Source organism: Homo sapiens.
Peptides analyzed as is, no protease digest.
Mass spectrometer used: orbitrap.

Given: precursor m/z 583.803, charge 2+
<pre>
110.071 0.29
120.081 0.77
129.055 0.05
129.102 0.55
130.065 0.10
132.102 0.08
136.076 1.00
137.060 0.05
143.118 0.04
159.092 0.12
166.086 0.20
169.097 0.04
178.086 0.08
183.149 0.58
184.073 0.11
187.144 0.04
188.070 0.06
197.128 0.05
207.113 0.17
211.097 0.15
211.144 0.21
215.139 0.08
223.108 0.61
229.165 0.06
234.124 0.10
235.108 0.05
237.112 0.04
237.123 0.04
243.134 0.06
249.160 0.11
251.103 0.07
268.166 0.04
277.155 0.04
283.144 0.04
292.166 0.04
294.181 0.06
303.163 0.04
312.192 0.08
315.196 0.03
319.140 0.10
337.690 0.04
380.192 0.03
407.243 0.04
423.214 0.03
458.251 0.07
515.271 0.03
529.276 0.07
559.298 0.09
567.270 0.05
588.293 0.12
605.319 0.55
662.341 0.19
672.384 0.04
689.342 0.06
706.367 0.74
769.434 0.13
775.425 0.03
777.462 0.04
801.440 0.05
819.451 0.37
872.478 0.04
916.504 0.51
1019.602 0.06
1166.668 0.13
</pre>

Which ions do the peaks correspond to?
166.086 y1
605.319 y4
303.163 y4++
706.367 y5
819.451 y6
916.504 y7
251.103 b2
588.293 y4-NH3
689.342 y5-NH3
801.440 y6-H2O
223.108 a2
183.149 internal PI-CO
187.144 internal IT-CO
197.128 internal IT-H2O
211.144 internal PI
215.139 internal IT
294.181 internal PIT-H2O
312.192 internal PIT
120.081 F immonium
136.076 Y immonium
159.092 W immonium

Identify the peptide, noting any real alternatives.
SYPITPWRF (confidence 99%)

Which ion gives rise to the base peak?
The ion Y immonium gives the peak at m/z 136.076; it corresponds to the immonium ion of tyrosine.